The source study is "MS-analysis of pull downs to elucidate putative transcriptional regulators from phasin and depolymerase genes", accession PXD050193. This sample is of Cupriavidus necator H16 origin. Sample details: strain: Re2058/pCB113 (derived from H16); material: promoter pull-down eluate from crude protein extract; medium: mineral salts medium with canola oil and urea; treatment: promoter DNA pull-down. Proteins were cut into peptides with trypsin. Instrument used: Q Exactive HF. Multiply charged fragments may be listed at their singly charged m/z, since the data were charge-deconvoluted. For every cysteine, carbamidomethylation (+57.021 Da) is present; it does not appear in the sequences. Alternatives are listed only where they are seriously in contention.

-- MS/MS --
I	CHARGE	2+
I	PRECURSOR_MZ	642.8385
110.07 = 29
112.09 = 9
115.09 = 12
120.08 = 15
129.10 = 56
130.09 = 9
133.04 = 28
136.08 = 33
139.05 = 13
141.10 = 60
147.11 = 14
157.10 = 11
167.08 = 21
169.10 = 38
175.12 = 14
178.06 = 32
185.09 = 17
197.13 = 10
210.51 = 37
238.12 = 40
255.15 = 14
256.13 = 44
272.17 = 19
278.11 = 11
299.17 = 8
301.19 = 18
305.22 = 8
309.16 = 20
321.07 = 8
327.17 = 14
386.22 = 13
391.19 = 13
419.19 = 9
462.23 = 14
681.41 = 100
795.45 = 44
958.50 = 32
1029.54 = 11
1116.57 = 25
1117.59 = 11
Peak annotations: 112.09: imm(R-NH3); 136.08: imm(Y); 141.10: a2+; 157.10: internal-PS-CO; 167.08: internal-PS-H2O; 169.10: b2+; 175.12: y1+; 185.09: internal-PS; 197.13: internal-PV; 238.12: b3-H2O+; 255.15: y2-NH3+; 256.13: b3+; 272.17: y2+; 278.11: internal-YN; 299.17: a4+; 309.16: b4-H2O+; 327.17: b4+; 386.22: y3+; 419.19: internal-PSAY; 681.41: y6+; 795.45: y7+; 958.50: y8+; 1029.54: y9+; 1116.57: y10+
ID: APSAYNPVVNPR 0.99
PTMs: none
Molecular formula: C57H89N17O17
Theoretical neutral mass: 1283.6622 Da
Error: +0.2 ppm
Matched intensity: 66%
Backbone bonds with an ion: 8 of 11
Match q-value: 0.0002
Precursor neutral mass: 1283.662 Da
Residues the ladder does not order: A1-P2, P7-V9